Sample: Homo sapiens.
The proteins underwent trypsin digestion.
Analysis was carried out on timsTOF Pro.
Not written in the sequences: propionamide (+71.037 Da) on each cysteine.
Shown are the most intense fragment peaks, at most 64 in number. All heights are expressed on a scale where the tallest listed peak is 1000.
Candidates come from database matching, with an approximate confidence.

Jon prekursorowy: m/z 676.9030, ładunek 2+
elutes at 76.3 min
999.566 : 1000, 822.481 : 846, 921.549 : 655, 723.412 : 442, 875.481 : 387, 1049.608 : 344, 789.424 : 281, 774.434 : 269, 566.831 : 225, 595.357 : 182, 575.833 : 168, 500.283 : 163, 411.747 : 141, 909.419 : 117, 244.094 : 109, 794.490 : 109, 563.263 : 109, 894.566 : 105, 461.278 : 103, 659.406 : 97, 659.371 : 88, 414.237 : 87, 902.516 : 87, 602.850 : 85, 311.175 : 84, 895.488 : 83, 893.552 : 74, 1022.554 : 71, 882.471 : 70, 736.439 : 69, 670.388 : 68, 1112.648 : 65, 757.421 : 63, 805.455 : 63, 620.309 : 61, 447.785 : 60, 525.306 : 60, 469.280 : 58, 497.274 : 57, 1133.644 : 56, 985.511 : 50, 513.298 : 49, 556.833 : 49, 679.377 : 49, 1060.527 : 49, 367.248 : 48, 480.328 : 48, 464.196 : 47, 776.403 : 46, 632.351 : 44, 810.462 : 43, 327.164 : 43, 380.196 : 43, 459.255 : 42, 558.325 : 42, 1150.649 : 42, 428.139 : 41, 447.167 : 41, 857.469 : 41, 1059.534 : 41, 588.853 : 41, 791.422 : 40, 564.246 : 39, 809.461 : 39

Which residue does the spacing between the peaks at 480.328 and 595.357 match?
That is a gap of 115.029, so it matches aspartate (D) (residue mass 115.027).

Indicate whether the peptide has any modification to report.
No, none to report.

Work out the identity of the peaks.
244.094 internal-DQ, 367.248 b3, 411.747 b7 2+, 414.237 y4-H2O, 461.278 b8 2+, 480.328 b4, 513.298 y5-H2O, 525.306 b9 2+, 566.831 b10-H2O 2+, 575.833 b10 2+, 595.357 b5, 723.412 b6, 794.490 a7, 805.455 b7-NH3, 822.481 b7, 893.552 a8, 921.549 b8, 1049.608 b9, 1150.649 b10

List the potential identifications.
RPLIDQVVQTAL, very strong